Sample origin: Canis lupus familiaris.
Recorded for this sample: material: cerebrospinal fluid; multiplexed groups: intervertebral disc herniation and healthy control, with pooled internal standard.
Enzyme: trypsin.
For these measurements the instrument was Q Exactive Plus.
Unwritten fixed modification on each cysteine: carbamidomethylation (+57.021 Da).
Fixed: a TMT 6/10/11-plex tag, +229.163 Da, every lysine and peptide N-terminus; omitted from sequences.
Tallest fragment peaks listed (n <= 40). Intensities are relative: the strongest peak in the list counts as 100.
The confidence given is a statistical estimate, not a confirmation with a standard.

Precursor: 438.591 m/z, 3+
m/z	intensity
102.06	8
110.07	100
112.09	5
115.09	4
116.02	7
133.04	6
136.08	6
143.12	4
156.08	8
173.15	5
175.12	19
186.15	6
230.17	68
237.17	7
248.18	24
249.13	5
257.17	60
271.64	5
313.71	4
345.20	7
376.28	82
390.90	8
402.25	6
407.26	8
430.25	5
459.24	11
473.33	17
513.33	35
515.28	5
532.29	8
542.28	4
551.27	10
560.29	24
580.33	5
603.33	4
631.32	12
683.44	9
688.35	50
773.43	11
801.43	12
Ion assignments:
110.07  Imm-H
230.17  intact tag
257.17  y2++
313.71  y3++
345.20  b1
376.28  y1
459.24  b2
513.33  y2
532.29  a3
542.28  b3-H2O
560.29  b3
603.33  a4
631.32  b4
683.44  y4
688.35  b5
773.43  a6
801.43  b6
Interpretation: DNTAGLHK (confident)
Bond coverage: 7 of 7
Protein match: Apolipoprotein A-IV (APOA4, E2RE76)
Order not shown by the fragments: none